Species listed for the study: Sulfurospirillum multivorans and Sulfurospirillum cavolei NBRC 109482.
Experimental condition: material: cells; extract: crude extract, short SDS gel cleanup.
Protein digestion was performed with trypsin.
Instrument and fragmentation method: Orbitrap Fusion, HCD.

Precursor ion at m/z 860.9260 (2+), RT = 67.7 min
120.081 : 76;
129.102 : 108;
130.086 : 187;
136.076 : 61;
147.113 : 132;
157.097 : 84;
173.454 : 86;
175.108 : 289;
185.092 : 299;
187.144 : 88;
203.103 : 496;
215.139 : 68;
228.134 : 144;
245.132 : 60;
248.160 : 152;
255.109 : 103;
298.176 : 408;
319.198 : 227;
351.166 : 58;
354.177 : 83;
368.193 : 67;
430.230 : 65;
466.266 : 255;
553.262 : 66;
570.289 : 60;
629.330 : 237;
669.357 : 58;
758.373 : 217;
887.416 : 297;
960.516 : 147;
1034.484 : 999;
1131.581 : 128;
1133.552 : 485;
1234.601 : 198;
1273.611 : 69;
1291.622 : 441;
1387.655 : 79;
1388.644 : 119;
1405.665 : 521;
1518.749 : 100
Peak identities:
ion	m/z
y1+ +K	147.113
y2+ +T	248.160
y3+ +A	319.198
y4+ +F	466.266
y5+ +Y	629.330
y6+ +E	758.373
y7+ +E	887.416
y8+ +F	1034.484
y9+ +V	1133.552
y10+ +T	1234.601
y11+ +G	1291.622
y12+ +N	1405.665
y13+ +I	1518.749
b2+ +TT	203.103
b4+ +IN	430.230
y1-H2O+	129.102
y1-NH3+	130.086
y11-H2O+	1273.611
y12-H2O+	1387.655
y12-NH3+	1388.644
b2-H2O+	185.092
b3-H2O+	298.176
b6-H2O+	570.289
b7-H2O+	669.357
a2+	175.108
internal-TI-CO	187.144
internal-TI	215.139
internal-IN	228.134
imm(F)	120.081
imm(Y)	136.076
Proposed peptide: TTINGTVFEEYFATK (prob. 0.99)
Chemical formula: C79H117N17O26 | Theoretical neutral mass: 1719.8356 Da | Precursor error: +1.1 ppm | Matched intensity: 89% | Protein: Elongation factor Ts (tsf, A0AA86DXB7) | Protein positions: 116-130 | Taxon: Sulfurospirillum multivorans | Stretches of unproven order: none